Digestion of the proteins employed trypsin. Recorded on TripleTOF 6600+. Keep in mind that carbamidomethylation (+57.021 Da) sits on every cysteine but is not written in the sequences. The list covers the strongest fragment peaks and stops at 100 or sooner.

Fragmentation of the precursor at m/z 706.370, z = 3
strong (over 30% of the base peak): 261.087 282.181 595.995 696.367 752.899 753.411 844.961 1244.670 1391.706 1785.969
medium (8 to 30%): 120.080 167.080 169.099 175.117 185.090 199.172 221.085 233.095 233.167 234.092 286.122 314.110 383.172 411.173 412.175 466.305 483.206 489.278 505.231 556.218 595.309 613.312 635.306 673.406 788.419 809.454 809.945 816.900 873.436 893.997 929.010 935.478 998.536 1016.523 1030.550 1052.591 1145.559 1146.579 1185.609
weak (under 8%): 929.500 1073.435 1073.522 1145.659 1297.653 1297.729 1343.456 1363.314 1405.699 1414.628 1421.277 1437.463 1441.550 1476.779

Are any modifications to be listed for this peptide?
None.

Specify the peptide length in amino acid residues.
It contains 19 residues.

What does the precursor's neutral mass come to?
The calculation (m/z − 1.00728) × 3 returns 2116.088 Da.

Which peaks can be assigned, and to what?
m/z 175.117: y1
m/z 489.278: y4
m/z 673.406: y6
m/z 788.419: y7
m/z 1030.550: y9
m/z 1145.559: y10
m/z 1244.670: y11
m/z 1391.706: y12
m/z 696.367: y12++
m/z 752.899: y13++
m/z 809.454: y14++
m/z 844.961: y15++
m/z 1785.969: y16
m/z 595.995: y16+++
m/z 929.010: y17++
m/z 261.087: b2
m/z 613.312: b6
m/z 411.173: b4-H2O
m/z 233.095: a2
m/z 282.181: PAI internal
m/z 120.080: F immonium

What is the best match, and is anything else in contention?
EMAPAIIFVDEIDAIGKER
Estimated confidence: confident, 99%
Alternative assignments: none in contention